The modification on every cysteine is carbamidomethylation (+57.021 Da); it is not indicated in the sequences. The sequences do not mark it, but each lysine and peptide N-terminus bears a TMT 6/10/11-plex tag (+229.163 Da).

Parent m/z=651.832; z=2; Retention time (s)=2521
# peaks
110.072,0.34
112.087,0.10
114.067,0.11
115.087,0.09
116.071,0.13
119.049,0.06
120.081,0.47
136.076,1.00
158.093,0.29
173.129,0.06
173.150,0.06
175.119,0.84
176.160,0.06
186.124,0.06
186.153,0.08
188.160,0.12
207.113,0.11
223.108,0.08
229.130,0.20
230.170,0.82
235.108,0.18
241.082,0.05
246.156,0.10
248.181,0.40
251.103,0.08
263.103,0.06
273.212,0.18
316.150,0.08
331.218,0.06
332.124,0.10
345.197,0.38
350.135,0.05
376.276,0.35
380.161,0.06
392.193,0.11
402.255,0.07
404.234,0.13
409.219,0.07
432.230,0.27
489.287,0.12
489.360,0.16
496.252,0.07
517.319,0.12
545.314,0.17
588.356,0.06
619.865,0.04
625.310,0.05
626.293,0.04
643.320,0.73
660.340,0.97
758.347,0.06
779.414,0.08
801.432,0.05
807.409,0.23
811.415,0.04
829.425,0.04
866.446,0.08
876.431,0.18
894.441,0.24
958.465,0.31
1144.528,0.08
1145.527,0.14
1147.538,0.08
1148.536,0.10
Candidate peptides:
- N(+0.98)SIDFSYAR (prob. 0.99)
Calculated mass: 1301.6455 Da
Share of listed intensity explained: 73%
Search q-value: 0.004
Source protein: Aminopeptidase N (M1AAP, O96935)
Position in protein: 481-489
Taxon: Plasmodium falciparum
Observed mass: 1301.649 Da
Order not fixed by the main ion series: none
Assignments:
136.076 imm Y
660.340 b_4
175.119 y_1
230.170 intact tag
643.320 y_5
120.081 imm F
345.197 b_1
958.465 y_8
158.093 y_1-NH3
432.230 b_2
894.441 b_6
807.409 b_5
229.130 y_2-NH3
876.431 b_6-H2O
235.108 int(FS)
545.314 b_3
404.234 a_2
517.319 a_3
392.193 y_3-NH3
207.113 int(FS-CO)
246.156 y_2
112.087 imm R-NH3
332.124 int(DFS-H2O)
316.150 int(SID)
866.446 a_6
223.108 int(SY-CO)
251.103 int(SY)
779.414 a_5
496.252 y_4
409.219 y_3
758.347 y_6
263.103 int(DF)
625.310 y_5-H2O
350.135 int(DFS)
626.293 y_5-NH3

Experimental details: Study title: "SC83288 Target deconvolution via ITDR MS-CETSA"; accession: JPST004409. organism=Plasmodium falciparum. Sample conditions: run type: fraction series; material: live cells; treatment: SC83288 dose series and vehicle (DMSO); thermal challenge temperature: 37 °C; TMT channels: 10-point SC83288 concentration range and DMSO; fraction: 8. Proteins were subjected to digestion with trypsin. Precursors were fragmented using HCD; instrument: Q Exactive.